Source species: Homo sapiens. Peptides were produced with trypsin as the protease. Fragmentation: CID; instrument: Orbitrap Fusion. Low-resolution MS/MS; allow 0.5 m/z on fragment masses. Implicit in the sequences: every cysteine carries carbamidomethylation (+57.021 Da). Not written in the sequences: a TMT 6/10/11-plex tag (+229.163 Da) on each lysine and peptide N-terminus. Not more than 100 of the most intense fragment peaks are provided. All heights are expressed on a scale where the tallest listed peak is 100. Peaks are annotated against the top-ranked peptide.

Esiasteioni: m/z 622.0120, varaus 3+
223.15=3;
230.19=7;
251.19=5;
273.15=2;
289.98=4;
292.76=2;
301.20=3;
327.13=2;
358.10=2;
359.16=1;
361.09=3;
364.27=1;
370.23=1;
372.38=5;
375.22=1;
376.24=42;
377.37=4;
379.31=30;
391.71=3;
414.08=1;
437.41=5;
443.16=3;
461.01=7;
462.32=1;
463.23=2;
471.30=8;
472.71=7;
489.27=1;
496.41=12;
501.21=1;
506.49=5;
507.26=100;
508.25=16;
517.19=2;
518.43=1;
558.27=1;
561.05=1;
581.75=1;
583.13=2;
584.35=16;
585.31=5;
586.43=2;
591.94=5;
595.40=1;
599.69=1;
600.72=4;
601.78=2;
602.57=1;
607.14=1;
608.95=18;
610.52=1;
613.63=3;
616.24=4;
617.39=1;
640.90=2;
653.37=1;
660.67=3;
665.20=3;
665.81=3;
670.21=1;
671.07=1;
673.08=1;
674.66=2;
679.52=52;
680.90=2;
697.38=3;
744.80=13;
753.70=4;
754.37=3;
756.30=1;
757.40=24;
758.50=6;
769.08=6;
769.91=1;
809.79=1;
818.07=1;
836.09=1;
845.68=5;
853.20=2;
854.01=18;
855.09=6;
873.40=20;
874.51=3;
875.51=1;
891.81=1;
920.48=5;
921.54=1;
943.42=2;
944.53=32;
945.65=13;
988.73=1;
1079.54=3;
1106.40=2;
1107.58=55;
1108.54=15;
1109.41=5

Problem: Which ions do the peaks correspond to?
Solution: 358.10 = b1 | 376.24 = y1 | 377.37 = y1 isotope | 379.31 = y4++ | 471.30 = b2 | 472.71 = b6++ | 496.41 = y6++ | 507.26 = y2 | 508.25 = y2 isotope | 584.35 = b3 | 585.31 = b3 isotope | 679.52 = b9++ | 697.38 = y9++ | 744.80 = b10++ or y10-H2O++ | 757.40 = y4 | 758.50 = y4 isotope | 873.40 = b5 | 874.51 = b5 isotope | 920.48 = y5 | 921.54 = y5 isotope | 944.53 = b6 | 945.65 = b6 isotope | 1107.58 = b7 | 1108.54 = b7 isotope

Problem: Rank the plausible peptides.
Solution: QLICEAYHLMK
Est. probability: 0.99
Close rivals: none found